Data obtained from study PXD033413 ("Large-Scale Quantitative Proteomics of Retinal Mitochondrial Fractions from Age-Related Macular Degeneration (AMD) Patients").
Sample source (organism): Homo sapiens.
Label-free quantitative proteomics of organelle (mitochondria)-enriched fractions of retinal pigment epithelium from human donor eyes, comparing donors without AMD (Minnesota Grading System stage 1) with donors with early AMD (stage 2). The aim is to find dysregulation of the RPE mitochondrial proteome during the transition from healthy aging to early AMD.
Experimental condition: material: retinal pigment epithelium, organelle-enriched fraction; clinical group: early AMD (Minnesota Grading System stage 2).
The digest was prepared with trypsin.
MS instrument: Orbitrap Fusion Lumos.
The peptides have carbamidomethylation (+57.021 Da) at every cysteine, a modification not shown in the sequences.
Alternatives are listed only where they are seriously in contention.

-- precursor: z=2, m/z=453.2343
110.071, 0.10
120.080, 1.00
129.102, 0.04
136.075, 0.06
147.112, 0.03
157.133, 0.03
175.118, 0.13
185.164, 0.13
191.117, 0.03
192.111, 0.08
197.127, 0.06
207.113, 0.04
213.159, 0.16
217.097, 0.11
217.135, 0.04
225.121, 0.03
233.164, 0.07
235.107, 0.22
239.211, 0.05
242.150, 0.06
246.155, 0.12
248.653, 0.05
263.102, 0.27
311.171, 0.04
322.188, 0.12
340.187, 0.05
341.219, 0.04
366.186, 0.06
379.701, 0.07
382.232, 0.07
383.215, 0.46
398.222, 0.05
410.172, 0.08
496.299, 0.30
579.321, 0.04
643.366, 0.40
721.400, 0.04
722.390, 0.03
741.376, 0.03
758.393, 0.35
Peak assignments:
* 175.12 = y(1)+ +R
* 246.16 = y(2)+ +A
* 383.22 = y(3)+ +H
* 496.30 = y(4)+ +L
* 248.65 = y(4)++
* 643.37 = y(5)+ +F
* 322.19 = y(5)++
* 758.39 = y(6)+ +D
* 379.70 = y(6)++
* 263.10 = b(2)+ +FD
* 410.17 = b(3)+ +F
* 235.11 = a(2)+
* 110.07 = imm H
* 120.08 = imm F
Sequence: FDFLHAR
Conf.: confident
PTMs: none
Calculated mass: 904.4555 Da
Mass error: -1.6 ppm
Matched intensity: 71%
Bond coverage: 6 of 6
Protein match: Cytochrome b-c1 complex subunit 6, mitochondrial (UQCRH, P07919)
Residues: 72-78
Order not shown by the fragments: none